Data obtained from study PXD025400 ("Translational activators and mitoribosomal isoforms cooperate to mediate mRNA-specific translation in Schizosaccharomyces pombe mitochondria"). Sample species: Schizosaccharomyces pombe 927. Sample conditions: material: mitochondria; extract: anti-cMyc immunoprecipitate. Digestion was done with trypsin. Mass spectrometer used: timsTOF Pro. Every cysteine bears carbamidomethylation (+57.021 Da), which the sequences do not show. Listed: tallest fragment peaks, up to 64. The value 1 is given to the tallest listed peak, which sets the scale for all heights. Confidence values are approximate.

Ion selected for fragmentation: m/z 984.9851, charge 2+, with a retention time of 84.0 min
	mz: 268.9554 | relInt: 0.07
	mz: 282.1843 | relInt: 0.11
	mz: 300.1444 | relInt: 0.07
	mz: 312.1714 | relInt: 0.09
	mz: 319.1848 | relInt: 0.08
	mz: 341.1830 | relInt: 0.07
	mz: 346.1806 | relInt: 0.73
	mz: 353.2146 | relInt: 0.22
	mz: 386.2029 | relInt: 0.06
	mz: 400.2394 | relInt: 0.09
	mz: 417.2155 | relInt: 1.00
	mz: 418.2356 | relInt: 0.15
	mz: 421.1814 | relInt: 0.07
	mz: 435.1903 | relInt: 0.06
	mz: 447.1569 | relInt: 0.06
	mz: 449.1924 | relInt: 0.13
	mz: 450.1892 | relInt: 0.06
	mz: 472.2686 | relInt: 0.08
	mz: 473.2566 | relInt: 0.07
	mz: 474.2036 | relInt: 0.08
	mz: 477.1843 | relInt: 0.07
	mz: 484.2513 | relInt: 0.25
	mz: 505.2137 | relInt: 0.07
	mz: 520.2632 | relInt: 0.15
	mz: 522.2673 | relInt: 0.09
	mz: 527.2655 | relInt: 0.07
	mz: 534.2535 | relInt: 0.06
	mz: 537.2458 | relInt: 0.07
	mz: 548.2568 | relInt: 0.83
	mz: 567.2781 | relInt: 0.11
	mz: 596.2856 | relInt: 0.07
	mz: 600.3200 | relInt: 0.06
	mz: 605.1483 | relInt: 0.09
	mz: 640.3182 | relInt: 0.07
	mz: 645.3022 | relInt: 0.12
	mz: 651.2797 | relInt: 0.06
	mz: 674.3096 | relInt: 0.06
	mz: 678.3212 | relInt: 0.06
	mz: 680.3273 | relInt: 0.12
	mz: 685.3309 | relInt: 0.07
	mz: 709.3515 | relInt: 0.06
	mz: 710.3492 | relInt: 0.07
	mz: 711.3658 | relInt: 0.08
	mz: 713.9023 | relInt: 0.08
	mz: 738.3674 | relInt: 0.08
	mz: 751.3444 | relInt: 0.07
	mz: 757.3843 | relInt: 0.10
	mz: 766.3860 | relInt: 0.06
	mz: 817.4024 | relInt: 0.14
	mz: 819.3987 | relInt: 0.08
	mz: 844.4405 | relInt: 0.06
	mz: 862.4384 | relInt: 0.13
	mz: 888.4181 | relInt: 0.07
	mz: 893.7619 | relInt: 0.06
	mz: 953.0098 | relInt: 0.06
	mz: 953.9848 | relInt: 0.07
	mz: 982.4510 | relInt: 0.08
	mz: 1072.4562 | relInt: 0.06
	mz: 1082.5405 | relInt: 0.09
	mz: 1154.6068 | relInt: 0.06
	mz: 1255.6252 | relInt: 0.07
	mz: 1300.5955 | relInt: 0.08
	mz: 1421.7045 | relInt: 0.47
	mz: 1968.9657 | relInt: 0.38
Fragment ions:
| m/z | ion |
|---|---|
| 567.2781 | y(5)+ |
| 709.3515 | y(7)+ +AA |
| 982.4510 | y(9)+ +SW |
| 1421.7045 | y(14)+ |
| 711.3658 | y(14)++ |
| 346.1806 | b(3)+ +M(+15.99)VV |
| 417.2155 | b(4)+ +A |
| 548.2568 | b(5)+ +M |
| 645.3022 | b(6)+ +P |
| 817.4024 | b(8)+ +AT |
| 888.4181 | b(9)+ +A |
| 386.2029 | y(4)-H2O+ |
| 520.2632 | a(5)+ |
| 1968.9657 | p+ |
| 341.1830 | PATA internal |
| 435.1903 | AAYE internal |
Best hit: M(+15.99)VVAMPATAVSWAAYEAGK (prob. 0.99)
Modified residues: oxidation on M1
Monoisotopic mass: 1967.9485 Da
Error: +3.6 ppm
Explained intensity: 52%
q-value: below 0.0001
Species: Schizosaccharomyces pombe
Observed mass: 1967.956 Da
Residues the ladder does not order: M1-V3, A7-T8, S11-W12, Y15-K19